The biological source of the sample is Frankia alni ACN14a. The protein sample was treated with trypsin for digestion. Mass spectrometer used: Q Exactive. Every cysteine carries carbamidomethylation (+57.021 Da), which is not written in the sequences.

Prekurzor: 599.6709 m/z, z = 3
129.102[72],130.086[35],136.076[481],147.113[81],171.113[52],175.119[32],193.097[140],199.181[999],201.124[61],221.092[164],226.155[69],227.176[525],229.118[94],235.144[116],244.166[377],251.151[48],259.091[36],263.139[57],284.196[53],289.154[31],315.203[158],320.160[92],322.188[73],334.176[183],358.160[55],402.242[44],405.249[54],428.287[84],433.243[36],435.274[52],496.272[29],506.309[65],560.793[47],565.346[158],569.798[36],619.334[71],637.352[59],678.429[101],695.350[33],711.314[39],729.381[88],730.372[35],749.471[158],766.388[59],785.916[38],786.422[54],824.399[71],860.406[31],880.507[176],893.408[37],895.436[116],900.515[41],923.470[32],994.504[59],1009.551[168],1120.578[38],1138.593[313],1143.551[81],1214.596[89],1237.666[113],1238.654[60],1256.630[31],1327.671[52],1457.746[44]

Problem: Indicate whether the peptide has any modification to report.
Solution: No, none.

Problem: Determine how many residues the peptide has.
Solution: 16 residues long.

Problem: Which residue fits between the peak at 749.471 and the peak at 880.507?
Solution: Taking the difference yields 131.036, in agreement with methionine (M), residue mass 131.040.

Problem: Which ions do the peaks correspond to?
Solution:
m/z 129.102: y(1)-H2O
m/z 130.086: y(1)-NH3
m/z 136.076: Y immonium
m/z 147.113: y(1)
m/z 171.113: int IG
m/z 193.097: int GY-CO
m/z 199.181: a(2)
m/z 201.124: int VE-CO
m/z 221.092: int GY
m/z 226.155: y(2)-H2O
m/z 227.176: b(2)
m/z 229.118: int VE
m/z 235.144: int YV-CO
m/z 244.166: y(2)
m/z 251.151: int LH
m/z 259.091: int EE
m/z 263.139: int YV
m/z 284.196: int LIG
m/z 315.203: y(3)
m/z 320.160: int GYV
m/z 322.188: int ALH
m/z 334.176: int IGY
m/z 358.160: int VEE
m/z 428.287: y(4)
m/z 433.243: int IGYV
m/z 435.274: int ALHL
m/z 496.272: y(9)-H2O^2+
m/z 560.793: y(10)-H2O^2+
m/z 565.346: y(5)
m/z 569.798: y(10)^2+
m/z 619.334: y(11)^2+
m/z 678.429: y(6)
m/z 729.381: y(13)^2+
m/z 749.471: y(7)
m/z 785.916: y(14)^2+
m/z 786.422: y(14)^2+ isotope
m/z 880.507: y(8)
m/z 1009.551: y(9)
m/z 1120.578: y(10)-H2O
m/z 1138.593: y(10)
m/z 1237.666: y(11)
m/z 1457.746: y(13)

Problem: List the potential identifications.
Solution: ILIGYVEEMALHLAPK (0.99)

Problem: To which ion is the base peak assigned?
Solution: The m/z 199.181 peak is a(2), meaning the first 2 residues (IL), charge 1+, minus CO.

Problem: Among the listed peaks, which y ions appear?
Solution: y1, y2, y3, y4, y5, y6, y7, y8, y9, y10, y11, y13 and y14.

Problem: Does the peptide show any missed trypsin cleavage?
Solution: There are none.

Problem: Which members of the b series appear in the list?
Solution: b2.